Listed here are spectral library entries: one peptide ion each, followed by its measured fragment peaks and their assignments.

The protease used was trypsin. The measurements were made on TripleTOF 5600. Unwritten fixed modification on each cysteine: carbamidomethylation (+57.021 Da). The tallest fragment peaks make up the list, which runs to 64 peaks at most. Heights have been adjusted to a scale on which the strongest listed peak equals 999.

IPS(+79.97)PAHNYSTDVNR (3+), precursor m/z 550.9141
110.073 325 "imm. H",
120.082 59,
136.075 118 "imm. Y",
139.091 44,
167.084 146,
175.121 117 "y1",
181.112 58,
199.082 44,
211.153 73,
217.075 73,
252.109 117 "internal HN",
255.109 115,
271.610 73,
272.136 147 "y2-NH3",
306.164 73,
342.632 103,
375.182 146,
388.227 335 "y3",
397.154 104,
458.678 73,
472.235 117,
503.261 88 "y4",
504.274 73,
513.555 20,
517.221 190,
570.194 88,
577.315 78,
604.309 311 "y5",
622.328 73,
677.797 25,
683.286 88 "b6",
685.812 190,
686.305 190,
691.332 673 "y6",
721.315 62,
738.373 51,
769.331 131 "y13²⁺",
784.437 44,
837.364 44 "y7-NH3",
854.398 517 "y7",
855.415 74,
932.401 98,
950.362 29,
950.437 29 "y8-H2O",
951.365 74,
951.437 58,
968.436 327 "y8",
979.411 44,
984.405 45,
993.487 29,
1088.475 29 "y9-NH3",
1105.492 63,
1105.499 99 "y9",
1176.516 44 "y10",
1177.549 29,
1273.594 103 "y11",
1370.588 29,
1371.622 15,
1387.658 15,
1439.656 132 "y13-H3PO4",
1537.641 176 "y13",
1650.735 999,
1663.954 15,
1948.012 16
Confidence in the match: confident

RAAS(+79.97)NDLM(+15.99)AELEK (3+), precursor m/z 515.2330
112.089 82 "imm. R-NH3",
127.090 46,
130.087 82 "y1-NH3",
147.119 64,
155.084 73,
183.120 46,
201.085 105 "internal AE",
219.082 64 "internal M(+15.99)A",
225.121 46,
228.146 91 "b2",
243.133 100 "internal EL",
258.143 64 "y2-H2O",
271.190 55 "a3",
276.160 73 "y2",
284.119 91,
299.140 110 "b6-H3PO4²⁺",
299.183 110 "b3",
314.175 46,
324.168 87,
332.679 46,
348.132 55 "b6²⁺",
368.207 64 "b4-H3PO4",
389.239 102 "y3",
397.207 46,
425.220 74 "y7²⁺",
437.226 46,
482.246 219 "b5-H3PO4",
518.279 91 "y4",
525.290 186,
579.263 64,
580.252 156,
589.324 396 "y5",
597.274 999 "b6-H3PO4",
615.281 55,
672.357 207 "y6-CH4SO",
692.337 53,
695.254 364 "b6",
710.353 177 "b7-H3PO4",
736.352 371 "y6",
771.332 18,
783.401 18,
785.453 18,
808.328 110 "b7",
837.436 18,
839.401 18,
840.344 18,
849.428 58 "y7",
857.395 24 "b8-H3PO4",
859.443 18,
1155.468 27 "b10"
Confidence in the match: confident